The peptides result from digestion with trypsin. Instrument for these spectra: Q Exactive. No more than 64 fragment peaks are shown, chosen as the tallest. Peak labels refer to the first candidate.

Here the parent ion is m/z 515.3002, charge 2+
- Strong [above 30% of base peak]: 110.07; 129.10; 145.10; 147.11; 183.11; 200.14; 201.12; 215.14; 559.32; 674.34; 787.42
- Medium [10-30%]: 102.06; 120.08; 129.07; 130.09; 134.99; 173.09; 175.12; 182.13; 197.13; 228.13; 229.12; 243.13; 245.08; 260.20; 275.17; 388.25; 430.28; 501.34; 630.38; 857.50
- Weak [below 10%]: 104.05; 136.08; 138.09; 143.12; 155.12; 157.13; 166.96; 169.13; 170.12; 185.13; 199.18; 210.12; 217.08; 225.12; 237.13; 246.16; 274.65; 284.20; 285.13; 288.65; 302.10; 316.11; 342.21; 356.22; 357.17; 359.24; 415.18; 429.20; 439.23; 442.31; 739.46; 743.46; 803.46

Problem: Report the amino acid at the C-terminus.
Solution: K (lysine).

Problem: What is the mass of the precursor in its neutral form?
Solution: Applying (m/z − 1.00728) × 2 yields 1028.586 Da.

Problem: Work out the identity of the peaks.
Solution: 102.06 -> imm. E, 129.10 -> y1-H2O, 130.09 -> y1-NH3, 145.10 -> a2, 147.11 -> y1, 173.09 -> b2, 200.14 -> y2-H2O, 201.12 -> y2-NH3, 275.17 -> y3, 284.20 -> int. LLG, 357.17 -> int. NLE, 388.25 -> y4, 501.34 -> y5, 630.38 -> y6, 743.46 -> y7, 857.50 -> y8

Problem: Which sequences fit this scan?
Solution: TANLELLGAK
Confidence in the match: 0.98
Probable second peptide in the scan: EIIDEALAR/2 at m/z 515.28, with 175.12 -> y1, 243.13 -> b2, 246.16 -> y2, 356.22 -> b3, 359.24 -> y3, 430.28 -> y4, 559.32 -> y5, 674.34 -> y6, 787.42 -> y7